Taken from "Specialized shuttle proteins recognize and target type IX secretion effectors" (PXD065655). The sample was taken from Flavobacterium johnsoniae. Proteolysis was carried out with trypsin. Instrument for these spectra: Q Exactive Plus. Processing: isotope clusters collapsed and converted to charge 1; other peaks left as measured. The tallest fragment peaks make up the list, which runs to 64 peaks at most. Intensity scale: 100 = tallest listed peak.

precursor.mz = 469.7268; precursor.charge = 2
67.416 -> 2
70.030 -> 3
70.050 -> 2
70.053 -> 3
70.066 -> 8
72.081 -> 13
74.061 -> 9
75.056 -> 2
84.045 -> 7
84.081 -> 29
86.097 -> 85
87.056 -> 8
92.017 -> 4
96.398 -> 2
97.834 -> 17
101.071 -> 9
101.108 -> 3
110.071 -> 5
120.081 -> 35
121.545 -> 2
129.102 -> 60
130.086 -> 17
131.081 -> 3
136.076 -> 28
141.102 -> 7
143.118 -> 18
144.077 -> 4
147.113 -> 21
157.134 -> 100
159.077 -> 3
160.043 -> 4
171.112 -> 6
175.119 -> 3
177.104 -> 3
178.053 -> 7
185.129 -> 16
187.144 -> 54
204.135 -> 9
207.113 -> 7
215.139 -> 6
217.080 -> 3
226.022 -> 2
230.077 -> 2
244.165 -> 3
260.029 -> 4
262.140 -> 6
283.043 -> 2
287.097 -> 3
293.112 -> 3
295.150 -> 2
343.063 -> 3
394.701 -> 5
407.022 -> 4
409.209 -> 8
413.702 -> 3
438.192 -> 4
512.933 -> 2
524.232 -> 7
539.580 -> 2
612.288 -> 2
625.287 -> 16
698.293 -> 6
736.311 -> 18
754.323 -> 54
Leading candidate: AIETDFDK (near certain)
Chemical formula: C41H63N9O16
Bonds covered: 6 of 7
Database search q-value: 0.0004
Measured neutral mass: 937.439 Da
Order taken from the database: A1-I2
Ion assignments:
67.416 -> 2 n/a
70.030 -> 3 n/a
70.050 -> 2 n/a
70.053 -> 3 n/a
70.066 -> 8 n/a
72.081 -> 13 n/a
74.061 -> 9 immonium T
75.056 -> 2 n/a
84.045 -> 7 immonium E-H2O
84.081 -> 29 immonium K-NH3
86.097 -> 85 immonium L/I
87.056 -> 8 n/a
92.017 -> 4 n/a
96.398 -> 2 n/a
97.834 -> 17 n/a
101.071 -> 9 n/a
101.108 -> 3 immonium K
110.071 -> 5 n/a
120.081 -> 35 immonium F
121.545 -> 2 n/a
129.102 -> 60 y1-H2O
130.086 -> 17 y1-NH3
131.081 -> 3 n/a
136.076 -> 28 n/a
141.102 -> 7 n/a
143.118 -> 18 n/a
144.077 -> 4 n/a
147.113 -> 21 y1
157.134 -> 100 a2
159.077 -> 3 n/a
160.043 -> 4 n/a
171.112 -> 6 n/a
175.119 -> 3 n/a
177.104 -> 3 n/a
178.053 -> 7 n/a
185.129 -> 16 b2
187.144 -> 54 n/a
204.135 -> 9 n/a
207.113 -> 7 n/a
215.139 -> 6 n/a
217.080 -> 3 int TD
226.022 -> 2 n/a
230.077 -> 2 n/a
244.165 -> 3 n/a
260.029 -> 4 n/a
262.140 -> 6 y2
283.043 -> 2 n/a
287.097 -> 3 n/a
293.112 -> 3 n/a
295.150 -> 2 n/a
343.063 -> 3 n/a
394.701 -> 5 n/a
407.022 -> 4 n/a
409.209 -> 8 y3
413.702 -> 3 n/a
438.192 -> 4 n/a
512.933 -> 2 n/a
524.232 -> 7 y4
539.580 -> 2 n/a
612.288 -> 2 n/a
625.287 -> 16 y5
698.293 -> 6 n/a
736.311 -> 18 y6-H2O
754.323 -> 54 y6